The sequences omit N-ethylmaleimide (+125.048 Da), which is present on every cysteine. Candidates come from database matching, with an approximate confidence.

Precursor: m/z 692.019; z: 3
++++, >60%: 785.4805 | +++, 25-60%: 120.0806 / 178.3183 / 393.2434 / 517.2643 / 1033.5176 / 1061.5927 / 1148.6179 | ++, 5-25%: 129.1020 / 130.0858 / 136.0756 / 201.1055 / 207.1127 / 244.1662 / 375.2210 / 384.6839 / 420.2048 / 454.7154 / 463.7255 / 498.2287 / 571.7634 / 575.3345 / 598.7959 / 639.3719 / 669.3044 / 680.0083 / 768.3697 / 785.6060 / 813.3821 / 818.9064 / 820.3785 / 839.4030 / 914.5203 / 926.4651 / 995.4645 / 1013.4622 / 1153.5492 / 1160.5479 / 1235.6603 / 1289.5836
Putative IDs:
1) VGRDEPNASSFEPLSLLDK (confidence 90%)
Modified residues: none; Explained intensity: 64%; Bond coverage: 8 of 18; Neutral mass: 2073.035 Da
Fragment annotation: immonium F (120.0806) | a(2) (129.1020) | y(1)-NH3 (130.0858) | y(3) (375.2210) | b(7)++ (384.6839) | y(7)++ (393.2434) | b(8)++ (420.2048) | b(9)-H2O++ (454.7154) | b(9)++ (463.7255) | b(10)-H2O++ (498.2287) | b(11)-H2O++ (571.7634) | y(5) (575.3345) | PLSLLD internal (639.3719) | b(7) (768.3697) | y(7) (785.4805) | b(8) (839.4030) | y(8) (914.5203) | b(10)-H2O (995.4645) | b(10) (1013.4622) | y(9) (1061.5927) | y(10) (1148.6179) | b(11) (1160.5479) | y(11) (1235.6603) | b(12) (1289.5836)

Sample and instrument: The study covers Yarrowia lipolytica and Rhodotorula toruloides. Recorded for this sample: strain: IFO0880; material: cells; method: label-free data-dependent acquisition, Orbitrap Fusion Lumos. Digestion enzyme: trypsin. For these spectra the fragmentation method was HCD.